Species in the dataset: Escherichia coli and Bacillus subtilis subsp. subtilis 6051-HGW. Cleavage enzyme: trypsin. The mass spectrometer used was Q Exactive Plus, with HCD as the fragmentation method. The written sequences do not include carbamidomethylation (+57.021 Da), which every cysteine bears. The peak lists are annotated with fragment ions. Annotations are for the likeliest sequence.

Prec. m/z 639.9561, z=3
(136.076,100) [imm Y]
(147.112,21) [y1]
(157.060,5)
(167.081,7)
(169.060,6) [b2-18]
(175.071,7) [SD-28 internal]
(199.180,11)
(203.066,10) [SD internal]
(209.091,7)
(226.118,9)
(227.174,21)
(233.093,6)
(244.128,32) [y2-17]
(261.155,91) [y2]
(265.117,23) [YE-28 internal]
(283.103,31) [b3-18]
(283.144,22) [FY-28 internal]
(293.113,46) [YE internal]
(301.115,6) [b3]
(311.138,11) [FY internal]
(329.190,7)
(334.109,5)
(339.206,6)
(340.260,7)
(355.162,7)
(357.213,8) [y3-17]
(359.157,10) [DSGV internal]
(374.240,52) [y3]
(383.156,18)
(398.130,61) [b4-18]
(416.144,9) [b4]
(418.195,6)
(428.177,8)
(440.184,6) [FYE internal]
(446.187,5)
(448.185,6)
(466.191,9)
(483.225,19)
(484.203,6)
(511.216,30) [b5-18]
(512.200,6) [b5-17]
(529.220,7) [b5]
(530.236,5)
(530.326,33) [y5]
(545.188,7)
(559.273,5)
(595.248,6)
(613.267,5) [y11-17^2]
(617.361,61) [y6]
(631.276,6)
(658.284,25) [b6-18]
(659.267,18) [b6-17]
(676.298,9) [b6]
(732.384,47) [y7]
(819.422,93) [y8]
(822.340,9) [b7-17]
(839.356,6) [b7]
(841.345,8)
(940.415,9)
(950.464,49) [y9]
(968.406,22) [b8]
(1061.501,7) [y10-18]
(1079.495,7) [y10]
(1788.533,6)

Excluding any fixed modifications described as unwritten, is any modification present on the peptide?
None to report.

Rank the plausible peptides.
EGNDLFYEMSDSGVINK
Confidence: high, 99%

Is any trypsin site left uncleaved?
No missed cleavages.

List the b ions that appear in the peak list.
b3, b4, b5, b6, b7 and b8.

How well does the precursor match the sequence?
The error is +0.1 ppm, given a calculated m/z of 639.9560.